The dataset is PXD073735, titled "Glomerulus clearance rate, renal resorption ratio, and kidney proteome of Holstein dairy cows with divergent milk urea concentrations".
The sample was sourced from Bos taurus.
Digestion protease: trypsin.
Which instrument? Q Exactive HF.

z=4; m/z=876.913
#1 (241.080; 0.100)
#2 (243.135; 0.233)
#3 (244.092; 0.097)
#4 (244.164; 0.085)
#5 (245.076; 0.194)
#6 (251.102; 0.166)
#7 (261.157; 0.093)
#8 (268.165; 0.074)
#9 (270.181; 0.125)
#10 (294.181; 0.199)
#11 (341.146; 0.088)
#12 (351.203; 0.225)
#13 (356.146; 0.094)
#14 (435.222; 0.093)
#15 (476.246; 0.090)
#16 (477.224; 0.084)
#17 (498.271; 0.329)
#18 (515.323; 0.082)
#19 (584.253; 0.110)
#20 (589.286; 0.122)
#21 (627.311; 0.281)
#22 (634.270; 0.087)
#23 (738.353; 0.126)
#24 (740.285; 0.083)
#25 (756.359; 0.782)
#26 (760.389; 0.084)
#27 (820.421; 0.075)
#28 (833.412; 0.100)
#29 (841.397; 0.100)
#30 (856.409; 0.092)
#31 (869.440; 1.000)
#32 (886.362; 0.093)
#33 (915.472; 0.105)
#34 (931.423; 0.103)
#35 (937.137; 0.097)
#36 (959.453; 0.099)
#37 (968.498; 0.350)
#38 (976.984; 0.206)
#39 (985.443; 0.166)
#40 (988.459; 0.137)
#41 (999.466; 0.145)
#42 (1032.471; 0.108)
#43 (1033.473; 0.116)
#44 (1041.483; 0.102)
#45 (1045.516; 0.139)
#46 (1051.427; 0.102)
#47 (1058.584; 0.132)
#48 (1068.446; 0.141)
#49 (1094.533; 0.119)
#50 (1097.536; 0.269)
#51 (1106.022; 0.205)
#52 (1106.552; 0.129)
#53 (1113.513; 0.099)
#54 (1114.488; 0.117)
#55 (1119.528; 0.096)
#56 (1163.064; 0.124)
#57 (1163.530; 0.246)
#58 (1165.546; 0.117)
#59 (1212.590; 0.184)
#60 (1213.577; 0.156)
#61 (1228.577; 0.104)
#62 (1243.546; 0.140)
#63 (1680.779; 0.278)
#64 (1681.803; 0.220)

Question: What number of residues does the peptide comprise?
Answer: 29 residues.

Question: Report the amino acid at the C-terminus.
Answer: Lysine (K)

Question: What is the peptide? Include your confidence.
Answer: SYYDQTYFLLEEGSKPEEIDEVLEEFGFK
Confidence: 99%

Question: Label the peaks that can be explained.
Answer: 294.181 y2 +FK, 351.203 y3 +G, 498.271 y4 +F, 627.311 y5 +E, 756.359 y6 +E, 869.440 y7 +L, 435.222 y7^2, 968.498 y8 +V, 1097.536 y9 +E, 1212.590 y10 +D, 1680.779 y14, 976.984 y17^2 +GSK, 1041.483 y18^2 +E, 1106.022 y19^2 +E, 251.102 b2 +SY, 1068.446 b8, 738.353 y6-18, 476.246 y8-17^2, 740.285 b6-18, 243.135 LE internal, 244.092 DQ internal, 245.076 DE internal, 356.146 PEE internal, 584.253 PEEID internal